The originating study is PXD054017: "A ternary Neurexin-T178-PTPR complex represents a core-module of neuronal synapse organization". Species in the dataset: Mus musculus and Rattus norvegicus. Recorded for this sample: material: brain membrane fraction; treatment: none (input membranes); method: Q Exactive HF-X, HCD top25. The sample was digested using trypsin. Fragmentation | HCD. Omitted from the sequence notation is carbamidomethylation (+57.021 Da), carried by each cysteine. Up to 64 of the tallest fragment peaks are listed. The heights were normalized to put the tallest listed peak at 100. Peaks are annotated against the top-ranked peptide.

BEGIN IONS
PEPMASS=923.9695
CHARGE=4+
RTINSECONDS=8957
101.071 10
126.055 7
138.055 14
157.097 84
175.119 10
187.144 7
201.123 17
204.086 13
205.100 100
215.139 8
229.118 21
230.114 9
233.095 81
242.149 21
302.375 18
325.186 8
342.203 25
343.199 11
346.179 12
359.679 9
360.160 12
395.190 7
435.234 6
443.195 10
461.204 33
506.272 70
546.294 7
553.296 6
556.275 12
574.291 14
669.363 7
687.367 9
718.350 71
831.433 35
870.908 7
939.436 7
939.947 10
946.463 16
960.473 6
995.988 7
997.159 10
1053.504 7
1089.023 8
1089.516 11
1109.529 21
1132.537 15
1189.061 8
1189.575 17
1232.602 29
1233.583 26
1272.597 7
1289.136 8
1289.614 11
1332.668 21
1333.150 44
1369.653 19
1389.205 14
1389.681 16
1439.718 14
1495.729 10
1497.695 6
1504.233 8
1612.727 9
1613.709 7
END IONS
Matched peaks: y1 at 175.119, y3 at 435.234, y4 at 506.272, y6 at 718.350, y6^2+ at 359.679, y7 at 831.433, y8 at 946.463, y9 at 1109.529, y10 at 1272.597, y11 at 1369.653, y12 at 1497.695, y13 at 1612.727, y14^2+ at 870.908, y15^2+ at 939.436, y16^2+ at 995.988, y17^2+ at 1053.504, y18^2+ at 1089.023, y19^2+ at 1132.537, y20^2+ at 1189.061, y21^2+ at 1232.602, y22^2+ at 1289.136, y23^2+ at 1332.668, y24^2+ at 1389.205, y25^2+ at 1439.718, b2 at 233.095, b3 at 346.179, b4 at 461.204, b5 at 574.291, b6 at 687.367, b4-H2O at 443.195, b5-H2O at 556.275, b6-H2O at 669.363, a2 at 205.100, a5 at 546.294, TL-CO internal at 187.144, LS internal at 201.123, TL internal at 215.139, LD internal at 229.118, QT internal at 230.114, LQ internal at 242.149, LQT-H2O internal at 325.186, LDI internal at 342.203, LQT internal at 343.199, MLD internal at 360.160, imm Q at 101.071, y15^2+ iso1 at 939.947, y18^2+ iso1 at 1089.516, y20^2+ iso1 at 1189.575, y23^2+ iso1 at 1333.150, y13 iso1 at 1613.709
Proposed sequence: TMLDILQTLSLSLSADIHKDQPYYDIPDAPYR, very strong
Formula: C166H258N40O53S | Intensity explained: 80% | Bonds covered: 28 of 31 | Measured neutral mass: 3691.849 Da